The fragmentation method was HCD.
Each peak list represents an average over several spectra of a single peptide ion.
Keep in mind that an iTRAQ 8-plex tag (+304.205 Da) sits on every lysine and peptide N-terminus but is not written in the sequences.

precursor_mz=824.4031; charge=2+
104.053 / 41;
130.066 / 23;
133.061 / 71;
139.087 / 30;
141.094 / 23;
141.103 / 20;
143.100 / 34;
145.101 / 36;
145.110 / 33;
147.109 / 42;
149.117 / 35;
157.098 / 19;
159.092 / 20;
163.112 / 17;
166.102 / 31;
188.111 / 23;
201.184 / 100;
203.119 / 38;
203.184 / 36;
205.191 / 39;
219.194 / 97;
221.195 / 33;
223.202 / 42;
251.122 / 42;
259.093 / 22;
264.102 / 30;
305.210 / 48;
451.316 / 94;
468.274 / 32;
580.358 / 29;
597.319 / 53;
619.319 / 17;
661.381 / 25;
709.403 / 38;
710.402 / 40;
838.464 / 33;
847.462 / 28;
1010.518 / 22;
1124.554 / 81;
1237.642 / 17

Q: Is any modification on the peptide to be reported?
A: No, none to report.

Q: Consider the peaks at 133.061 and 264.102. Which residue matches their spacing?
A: The gap equals 131.041 and corresponds to methionine (M), which has a residue mass of 131.040.

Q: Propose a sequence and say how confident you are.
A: {"YELQGDNIFMN": "99%"}

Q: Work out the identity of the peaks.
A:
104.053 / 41 [imm. M];
130.066 / 23 [?];
133.061 / 71 [y1];
139.087 / 30 [?];
141.094 / 23 [?];
141.103 / 20 [?];
143.100 / 34 [?];
145.101 / 36 [?];
145.110 / 33 [?];
147.109 / 42 [?];
149.117 / 35 [?];
157.098 / 19 [?];
159.092 / 20 [?];
163.112 / 17 [?];
166.102 / 31 [?];
188.111 / 23 [?];
201.184 / 100 [?];
203.119 / 38 [?];
203.184 / 36 [?];
205.191 / 39 [?];
219.194 / 97 [?];
221.195 / 33 [?];
223.202 / 42 [?];
251.122 / 42 [?];
259.093 / 22 [?];
264.102 / 30 [y2];
305.210 / 48 [whole tag];
451.316 / 94 [?];
468.274 / 32 [b1];
580.358 / 29 [?];
597.319 / 53 [b2];
619.319 / 17 [?];
661.381 / 25 [?];
709.403 / 38 [?];
710.402 / 40 [b3];
838.464 / 33 [b4];
847.462 / 28 [?];
1010.518 / 22 [b6];
1124.554 / 81 [b7];
1237.642 / 17 [b8]

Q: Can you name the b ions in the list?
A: b1, b2, b3, b4, b6, b7 and b8.

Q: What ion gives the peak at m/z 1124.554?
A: m/z 1124.554: b7, the first 7 residues (YELQGDN), charge 1+.

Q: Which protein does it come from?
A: N-acetylneuraminate anomerase NanQ (nanQ, P45424), residues 38 to 48.

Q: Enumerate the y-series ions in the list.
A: y1 and y2.